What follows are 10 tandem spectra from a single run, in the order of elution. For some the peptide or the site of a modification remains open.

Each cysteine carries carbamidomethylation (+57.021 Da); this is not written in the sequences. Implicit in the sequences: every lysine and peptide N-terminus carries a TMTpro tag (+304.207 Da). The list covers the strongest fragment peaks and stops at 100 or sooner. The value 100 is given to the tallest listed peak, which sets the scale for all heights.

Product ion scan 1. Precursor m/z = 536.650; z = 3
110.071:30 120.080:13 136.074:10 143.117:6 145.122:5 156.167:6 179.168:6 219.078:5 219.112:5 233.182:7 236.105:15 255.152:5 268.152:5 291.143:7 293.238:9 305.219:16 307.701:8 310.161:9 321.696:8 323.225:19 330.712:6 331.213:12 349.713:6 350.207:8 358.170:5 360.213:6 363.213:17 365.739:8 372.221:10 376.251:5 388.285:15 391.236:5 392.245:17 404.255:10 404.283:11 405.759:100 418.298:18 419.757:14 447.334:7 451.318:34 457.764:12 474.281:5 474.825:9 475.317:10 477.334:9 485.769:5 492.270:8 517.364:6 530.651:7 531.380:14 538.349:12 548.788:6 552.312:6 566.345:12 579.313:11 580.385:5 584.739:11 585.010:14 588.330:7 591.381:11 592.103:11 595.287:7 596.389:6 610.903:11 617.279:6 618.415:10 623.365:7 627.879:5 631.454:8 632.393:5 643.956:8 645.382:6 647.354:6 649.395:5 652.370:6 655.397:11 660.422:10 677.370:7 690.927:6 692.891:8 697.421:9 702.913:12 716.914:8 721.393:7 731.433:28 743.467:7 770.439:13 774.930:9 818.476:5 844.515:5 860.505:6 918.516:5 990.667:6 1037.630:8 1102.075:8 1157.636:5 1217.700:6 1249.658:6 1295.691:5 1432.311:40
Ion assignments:
451.318: y1 +K
566.345: y2 +D
623.365: y3 +G
770.439: y4 +F
552.312: y7(2+) +HT[Dehydrated]L
392.245: b1 +S
321.696: b3(2+) +LH
363.213: b4(2+) +T[Dehydrated]
419.757: b5(2+) +L
1157.636: b8 +FGD
579.313: b8(2+)
477.334: a2
530.651: prec-H2O(3+)
110.071: immonium H
120.080: immonium F
Proposed peptide: SLHT[Dehydrated]LFGDK
Conf.: probable

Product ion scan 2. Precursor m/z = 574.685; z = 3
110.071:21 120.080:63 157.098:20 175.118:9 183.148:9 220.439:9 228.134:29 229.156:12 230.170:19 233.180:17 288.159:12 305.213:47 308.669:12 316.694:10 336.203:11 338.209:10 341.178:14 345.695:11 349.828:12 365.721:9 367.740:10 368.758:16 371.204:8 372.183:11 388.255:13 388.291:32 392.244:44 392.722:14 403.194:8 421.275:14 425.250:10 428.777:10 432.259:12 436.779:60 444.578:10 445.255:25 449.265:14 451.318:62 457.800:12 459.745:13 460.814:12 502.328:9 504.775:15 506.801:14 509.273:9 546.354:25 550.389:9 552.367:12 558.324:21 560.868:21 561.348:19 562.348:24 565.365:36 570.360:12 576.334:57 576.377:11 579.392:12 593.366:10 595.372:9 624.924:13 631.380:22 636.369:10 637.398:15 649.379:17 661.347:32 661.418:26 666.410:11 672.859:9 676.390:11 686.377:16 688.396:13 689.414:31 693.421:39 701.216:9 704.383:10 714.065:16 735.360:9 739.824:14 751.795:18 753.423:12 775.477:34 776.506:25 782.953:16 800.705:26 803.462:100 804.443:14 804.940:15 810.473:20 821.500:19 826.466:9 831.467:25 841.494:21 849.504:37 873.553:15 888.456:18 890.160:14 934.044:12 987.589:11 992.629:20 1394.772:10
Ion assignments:
451.318: y1 +K
565.365: y2 +N
388.255: y4(2+) +PL
436.779: y5(2+) +P
449.265: b2 +GS
562.348: b3 +L
649.379: b4 +S
849.504: b6 +LS
661.418: y3-NH3
631.380: b4-H2O
421.275: a2
821.500: a6
305.213: cleaved tag
Proposed peptide: GSLSLSPPLNK with an M+1 precursor
Conf.: probable
Next best: SPSLNLLQNK (unlikely)

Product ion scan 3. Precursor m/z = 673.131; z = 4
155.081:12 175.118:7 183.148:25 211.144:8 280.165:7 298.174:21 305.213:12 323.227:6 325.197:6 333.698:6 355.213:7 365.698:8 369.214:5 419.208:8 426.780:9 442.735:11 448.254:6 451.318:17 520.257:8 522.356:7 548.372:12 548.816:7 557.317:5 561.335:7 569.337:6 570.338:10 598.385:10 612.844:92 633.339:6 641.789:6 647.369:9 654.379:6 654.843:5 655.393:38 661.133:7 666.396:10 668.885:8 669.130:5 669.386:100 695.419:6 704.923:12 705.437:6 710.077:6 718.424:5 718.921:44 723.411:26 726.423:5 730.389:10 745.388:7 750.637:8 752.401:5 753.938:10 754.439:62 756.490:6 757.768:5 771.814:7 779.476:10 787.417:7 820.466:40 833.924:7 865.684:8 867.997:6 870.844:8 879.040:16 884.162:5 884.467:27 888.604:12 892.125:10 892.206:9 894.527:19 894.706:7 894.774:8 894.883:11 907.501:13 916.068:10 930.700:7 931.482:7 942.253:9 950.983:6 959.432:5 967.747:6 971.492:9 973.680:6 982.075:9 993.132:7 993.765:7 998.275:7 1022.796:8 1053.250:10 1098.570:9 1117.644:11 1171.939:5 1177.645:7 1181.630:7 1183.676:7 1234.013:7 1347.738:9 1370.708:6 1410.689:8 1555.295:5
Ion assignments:
175.118: y1 +R
419.208: y3 +PM[Oxidation]
520.257: y4 +T
633.339: y5 +L
730.389: y6 +P
365.698: y6(2+)
787.417: y7 +G
884.467: y8 +P
442.735: y8(2+)
971.492: y9 +S
1181.630: y11 +PI
612.844: b5(2+)
669.386: b6(2+) +L
718.921: b7(2+) +V
754.439: b8(2+) +A
569.337: y5-CH4SO
666.396: y6-CH4SO
333.698: y6-CH4SO(2+)
723.411: y7-CH4SO
820.466: y8-CH4SO
907.501: y9-CH4SO
280.165: int. PIS-H2O
298.174: int. PIS
369.214: int. APIS
305.213: cleaved tag
570.338: y5-CH4SO+i
Proposed peptide: KDEWGLVAPISPGPLTPM[Oxidation]R with an M+1 precursor
Conf.: probable

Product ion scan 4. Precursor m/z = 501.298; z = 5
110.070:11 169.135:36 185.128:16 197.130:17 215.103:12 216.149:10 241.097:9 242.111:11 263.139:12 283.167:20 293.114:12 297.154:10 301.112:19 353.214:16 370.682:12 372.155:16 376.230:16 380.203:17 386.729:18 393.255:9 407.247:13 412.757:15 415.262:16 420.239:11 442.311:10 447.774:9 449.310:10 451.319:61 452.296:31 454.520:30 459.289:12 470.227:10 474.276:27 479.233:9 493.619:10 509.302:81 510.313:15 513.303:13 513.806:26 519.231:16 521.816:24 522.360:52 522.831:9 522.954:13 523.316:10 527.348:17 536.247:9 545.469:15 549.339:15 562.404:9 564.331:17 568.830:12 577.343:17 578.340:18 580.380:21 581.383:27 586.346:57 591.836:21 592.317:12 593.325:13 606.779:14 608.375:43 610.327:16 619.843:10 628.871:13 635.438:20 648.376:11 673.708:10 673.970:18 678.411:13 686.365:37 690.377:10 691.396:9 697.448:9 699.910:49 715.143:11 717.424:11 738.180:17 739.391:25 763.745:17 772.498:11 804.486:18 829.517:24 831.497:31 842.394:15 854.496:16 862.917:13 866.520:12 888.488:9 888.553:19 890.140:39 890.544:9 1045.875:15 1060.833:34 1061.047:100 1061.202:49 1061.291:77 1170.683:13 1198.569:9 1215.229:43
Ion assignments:
451.319: y1 +K
522.360: y2 +A
635.438: y3 +I
772.498: y4 +H
829.517: y5 +G
415.262: y5(2+)
521.816: y7(2+) +NV
1170.683: y8 +Q
509.302: b2 +FG
608.375: b3 +V
804.486: b5 +PV
513.303: y7-NH3(2+)
577.343: y8-NH3(2+)
580.380: a3
301.112: int. ADGG
353.214: int. GVPV
110.070: immonium H
513.806: y7-NH3(2+)+i
581.383: a3+i
Proposed peptide: FGVPVIADGGIQNVGHIAK with an M+2 precursor
Conf.: confident

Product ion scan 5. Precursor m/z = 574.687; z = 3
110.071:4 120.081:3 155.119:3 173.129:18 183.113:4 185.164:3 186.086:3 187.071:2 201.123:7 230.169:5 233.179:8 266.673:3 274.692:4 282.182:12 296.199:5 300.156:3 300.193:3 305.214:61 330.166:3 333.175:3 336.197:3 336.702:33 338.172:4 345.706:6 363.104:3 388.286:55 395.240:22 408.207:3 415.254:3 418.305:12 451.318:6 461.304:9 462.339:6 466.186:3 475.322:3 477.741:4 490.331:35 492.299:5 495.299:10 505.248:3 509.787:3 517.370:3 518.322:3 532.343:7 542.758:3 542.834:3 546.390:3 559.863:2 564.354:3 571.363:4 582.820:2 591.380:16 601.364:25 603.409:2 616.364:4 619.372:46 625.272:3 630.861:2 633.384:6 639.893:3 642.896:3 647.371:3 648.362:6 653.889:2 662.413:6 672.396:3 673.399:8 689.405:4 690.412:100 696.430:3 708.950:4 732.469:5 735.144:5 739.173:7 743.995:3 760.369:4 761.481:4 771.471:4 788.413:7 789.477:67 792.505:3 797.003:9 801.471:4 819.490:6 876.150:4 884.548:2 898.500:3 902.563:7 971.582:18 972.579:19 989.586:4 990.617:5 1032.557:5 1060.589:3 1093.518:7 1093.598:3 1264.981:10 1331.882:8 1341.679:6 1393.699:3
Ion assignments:
451.318: y1 +K
274.692: y2(2+) +P
989.586: y6
495.299: y6(2+)
619.372: b3 +VSQ
1060.589: b7
971.582: y6-H2O
972.579: y6-NH3
542.834: y7-H2O(2+)
601.364: b3-H2O
591.380: a3
305.214: cleaved tag
Proposed peptide: VSQLEAQLPK with an M+1 precursor
Conf.: probable

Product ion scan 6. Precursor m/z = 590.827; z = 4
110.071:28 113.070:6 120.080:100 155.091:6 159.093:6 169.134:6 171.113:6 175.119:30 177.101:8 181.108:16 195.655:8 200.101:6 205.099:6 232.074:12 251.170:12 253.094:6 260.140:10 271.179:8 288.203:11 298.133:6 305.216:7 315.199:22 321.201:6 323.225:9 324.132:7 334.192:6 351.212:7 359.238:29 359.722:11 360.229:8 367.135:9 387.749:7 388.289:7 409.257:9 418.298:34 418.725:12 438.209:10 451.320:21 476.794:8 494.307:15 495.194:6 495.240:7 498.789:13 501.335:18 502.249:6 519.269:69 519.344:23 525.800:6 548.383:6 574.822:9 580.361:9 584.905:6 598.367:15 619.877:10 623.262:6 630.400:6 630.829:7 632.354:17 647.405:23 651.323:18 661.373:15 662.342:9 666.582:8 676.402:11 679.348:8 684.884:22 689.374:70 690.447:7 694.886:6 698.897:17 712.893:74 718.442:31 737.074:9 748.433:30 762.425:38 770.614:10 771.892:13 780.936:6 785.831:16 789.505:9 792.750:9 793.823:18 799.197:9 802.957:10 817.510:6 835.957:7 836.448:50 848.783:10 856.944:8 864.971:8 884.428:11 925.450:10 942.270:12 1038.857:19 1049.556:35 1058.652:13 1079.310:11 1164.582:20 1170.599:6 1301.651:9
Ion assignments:
175.119: y1 +R
288.203: y2 +L
359.238: y3 +A
519.269: y4 +C
260.140: y4(2+)
632.354: y5 +L
689.374: y6 +G
836.448: y7 +F
418.725: y7(2+)
1049.556: y10 +GGV
1164.582: y11 +D
1301.651: y12 +H
651.323: y12(2+)
771.892: y15(2+) +LGA
856.944: y17(2+) +AV
418.298: b1 +I
519.344: b2 +T
647.405: b3 +Q
718.442: b4 +A
817.510: b5 +V
1058.652: b8 +LGA
598.367: b9(2+) +H
712.893: b12(2+) +DGG
762.425: b13(2+) +V
835.957: b14(2+) +F
271.179: y2-NH3
502.249: y4-NH3
501.335: b2-H2O
690.447: a4
171.113: int. AV
177.101: int. FG-CO
200.101: int. QA
205.099: int. FG
232.074: int. CA
253.094: int. HD
324.132: int. AHD
367.135: int. HDGG
110.071: immonium H
120.080: immonium F
305.216: cleaved tag
Proposed peptide: ITQAVLGAHDGGVFGLCALR with an M+1 precursor
Conf.: confident

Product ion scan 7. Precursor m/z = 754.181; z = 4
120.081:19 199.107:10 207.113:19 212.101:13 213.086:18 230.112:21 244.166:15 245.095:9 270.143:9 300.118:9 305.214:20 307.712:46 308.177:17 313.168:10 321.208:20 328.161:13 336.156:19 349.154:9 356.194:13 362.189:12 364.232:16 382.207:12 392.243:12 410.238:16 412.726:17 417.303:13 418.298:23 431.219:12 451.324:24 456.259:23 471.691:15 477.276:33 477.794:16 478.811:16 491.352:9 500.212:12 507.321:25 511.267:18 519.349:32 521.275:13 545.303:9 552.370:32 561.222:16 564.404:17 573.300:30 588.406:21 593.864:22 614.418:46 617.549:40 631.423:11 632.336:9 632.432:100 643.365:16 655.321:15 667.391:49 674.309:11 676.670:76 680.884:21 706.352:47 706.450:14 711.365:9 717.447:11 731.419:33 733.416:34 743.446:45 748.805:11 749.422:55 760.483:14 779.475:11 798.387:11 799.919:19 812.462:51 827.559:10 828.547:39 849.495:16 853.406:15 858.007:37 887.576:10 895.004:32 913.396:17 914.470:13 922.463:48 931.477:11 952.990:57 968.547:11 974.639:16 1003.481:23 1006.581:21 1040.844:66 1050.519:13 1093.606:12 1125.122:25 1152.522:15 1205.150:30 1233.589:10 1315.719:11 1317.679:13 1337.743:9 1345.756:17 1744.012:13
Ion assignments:
451.324: y1 +K
552.370: y2 +T
667.391: y3 +D
968.547: y6 +TSL
456.259: y9(3+) +IRE
1093.606: y16(2+)
418.298: b1 +I
519.349: b2 +T
632.432: b3 +I
828.547: b5 +PV
849.495: y5-H2O
614.418: b3-H2O
1744.012: b13-NH3
491.352: a2
336.156: int. TFS
573.300: int. PVQTF
120.081: immonium F
305.214: cleaved tag
Proposed peptide: ITIPVQTFSN[Deamidated]LQIRETSLDTK
Conf.: possible
Next best: ITIPVQTFSNLQ[Deamidated]IRETSLDTK (unlikely)

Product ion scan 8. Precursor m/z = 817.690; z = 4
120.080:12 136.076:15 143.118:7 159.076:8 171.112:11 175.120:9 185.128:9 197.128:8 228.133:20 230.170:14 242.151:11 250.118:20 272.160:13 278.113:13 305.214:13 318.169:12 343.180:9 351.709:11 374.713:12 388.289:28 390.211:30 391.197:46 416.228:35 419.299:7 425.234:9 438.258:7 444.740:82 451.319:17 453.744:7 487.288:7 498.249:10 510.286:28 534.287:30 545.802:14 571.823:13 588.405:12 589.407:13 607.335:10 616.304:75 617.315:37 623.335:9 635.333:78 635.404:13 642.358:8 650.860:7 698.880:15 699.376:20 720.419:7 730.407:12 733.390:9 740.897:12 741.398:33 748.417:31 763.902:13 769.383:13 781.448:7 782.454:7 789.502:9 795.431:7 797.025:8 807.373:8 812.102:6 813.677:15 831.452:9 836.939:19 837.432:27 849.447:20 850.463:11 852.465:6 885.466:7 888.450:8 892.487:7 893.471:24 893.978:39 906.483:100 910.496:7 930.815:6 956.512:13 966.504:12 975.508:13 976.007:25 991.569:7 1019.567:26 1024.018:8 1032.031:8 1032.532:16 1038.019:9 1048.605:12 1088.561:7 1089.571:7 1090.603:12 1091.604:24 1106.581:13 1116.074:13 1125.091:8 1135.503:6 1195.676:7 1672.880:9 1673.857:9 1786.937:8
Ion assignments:
175.120: y1 +R
390.211: y4 +AGS
616.304: y6 +PE
1048.605: y7 +K
1195.676: y8 +F
698.880: y10(2+) +NS
1672.880: y12 +FE
836.939: y12(2+)
893.471: y13(2+) +I
1032.031: y15(2+) +NY
1088.561: y16(2+) +L
534.287: b3 +GGN[Deamidated]
635.333: b4 +T
748.417: b5 +L
906.483: b7 +TG
1019.567: b8 +L
1090.603: b9 +A
966.504: y14-NH3(2+)
617.315: b4-H2O
730.407: b5-H2O
831.452: b6-H2O
607.335: a4
720.419: a5
991.569: a8
242.151: int. GLA
272.160: int. LTG
391.197: int. LNY
781.448: int. NSFK
120.080: immonium F
136.076: immonium Y
305.214: cleaved tag
699.376: y10(2+)+i
782.454: int. NSFK+i
893.978: y13(2+)+i
1032.532: y15(2+)+i
1091.604: b9+i
Proposed peptide: GGN[Deamidated]TLTGLALNYIFENSFKPEAGSR with an M+2 precursor
Conf.: likely

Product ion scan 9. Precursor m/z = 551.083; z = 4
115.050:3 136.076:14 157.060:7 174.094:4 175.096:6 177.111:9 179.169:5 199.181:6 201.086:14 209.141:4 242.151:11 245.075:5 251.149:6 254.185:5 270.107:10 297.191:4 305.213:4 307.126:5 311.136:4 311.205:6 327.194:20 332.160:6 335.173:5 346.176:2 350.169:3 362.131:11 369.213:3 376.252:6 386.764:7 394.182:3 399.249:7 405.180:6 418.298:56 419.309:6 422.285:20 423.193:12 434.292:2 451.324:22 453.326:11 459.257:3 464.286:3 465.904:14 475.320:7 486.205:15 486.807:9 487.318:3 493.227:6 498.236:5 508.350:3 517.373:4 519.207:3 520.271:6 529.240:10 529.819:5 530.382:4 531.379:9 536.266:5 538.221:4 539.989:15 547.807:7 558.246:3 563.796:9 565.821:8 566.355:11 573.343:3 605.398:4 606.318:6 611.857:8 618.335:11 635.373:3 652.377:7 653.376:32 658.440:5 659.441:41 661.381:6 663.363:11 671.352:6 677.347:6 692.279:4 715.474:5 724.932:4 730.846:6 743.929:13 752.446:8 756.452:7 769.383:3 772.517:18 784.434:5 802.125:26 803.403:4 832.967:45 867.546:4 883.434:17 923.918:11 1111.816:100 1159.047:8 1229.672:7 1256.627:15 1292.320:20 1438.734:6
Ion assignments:
451.324: y1 +K
566.355: y2 +D
653.376: y3 +S
327.194: y3(2+)
752.446: y4 +V
418.298: b1 +I
531.379: b2 +L
659.441: b3 +Q
772.517: b4 +I
434.292: y1-NH3
635.373: y3-H2O
493.227: int. ESYL
136.076: immonium Y
305.213: cleaved tag
Proposed peptide: ILQIAESYLIVSDK with an M+1 precursor
Conf.: confident

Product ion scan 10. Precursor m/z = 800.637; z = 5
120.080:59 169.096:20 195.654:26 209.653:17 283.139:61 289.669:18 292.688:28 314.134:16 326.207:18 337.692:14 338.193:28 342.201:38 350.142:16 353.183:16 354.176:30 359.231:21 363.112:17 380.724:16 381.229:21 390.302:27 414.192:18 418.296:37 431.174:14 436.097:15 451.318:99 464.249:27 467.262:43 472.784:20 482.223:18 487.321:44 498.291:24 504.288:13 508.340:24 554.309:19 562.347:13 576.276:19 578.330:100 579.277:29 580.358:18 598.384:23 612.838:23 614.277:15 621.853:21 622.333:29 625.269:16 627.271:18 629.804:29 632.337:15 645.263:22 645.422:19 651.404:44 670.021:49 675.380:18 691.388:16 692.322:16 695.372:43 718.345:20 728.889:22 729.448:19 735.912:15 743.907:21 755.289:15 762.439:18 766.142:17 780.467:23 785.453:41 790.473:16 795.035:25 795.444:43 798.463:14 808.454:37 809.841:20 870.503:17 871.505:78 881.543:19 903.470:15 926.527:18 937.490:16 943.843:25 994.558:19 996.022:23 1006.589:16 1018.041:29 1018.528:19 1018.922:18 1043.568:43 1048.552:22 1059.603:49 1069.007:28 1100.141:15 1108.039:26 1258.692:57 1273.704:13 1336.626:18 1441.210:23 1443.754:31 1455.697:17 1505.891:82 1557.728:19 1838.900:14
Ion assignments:
451.318: y1 +K
580.358: y2 +E
651.404: y3 +A
326.207: y3(2+)
926.527: y5 +FQ
728.889: y10(2+)
1018.041: y16(2+)
418.296: b1 +L
578.330: b2 +C
675.380: b3 +P
871.505: b5 +PV
562.347: y2-H2O
762.439: y4-NH3
381.229: y4-H2O(2+)
554.309: y7-H2O(2+)
390.302: a1
283.139: int. PGQ
314.134: int. PTD
342.201: int. LLD
353.183: int. SPPA
354.176: int. PGQA
464.249: int. PPAPT
467.262: int. PGQAL
482.223: int. PAPTD
579.277: int. PPAPTD
120.080: immonium F
Proposed peptide: LCPPVPGQALLDLVVSPPAPTDPSFAQFQAEK with an M+1 precursor
Conf.: probable

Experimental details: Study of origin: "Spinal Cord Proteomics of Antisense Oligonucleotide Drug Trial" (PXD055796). Source species: Homo sapiens. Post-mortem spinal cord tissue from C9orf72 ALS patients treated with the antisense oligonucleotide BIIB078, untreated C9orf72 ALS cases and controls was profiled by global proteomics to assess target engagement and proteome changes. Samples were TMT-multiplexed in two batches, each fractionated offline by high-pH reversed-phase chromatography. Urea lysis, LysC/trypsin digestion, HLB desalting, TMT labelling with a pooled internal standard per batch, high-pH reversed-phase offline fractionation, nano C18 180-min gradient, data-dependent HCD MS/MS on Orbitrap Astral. Recorded for this sample: run type: fraction series; material: spinal cord tissue; extract: high-pH reversed-phase peptide fraction; fraction: 24. Digestion was done with trypsin. Fragmentation was carried out by HCD, with Orbitrap Astral as the instrument.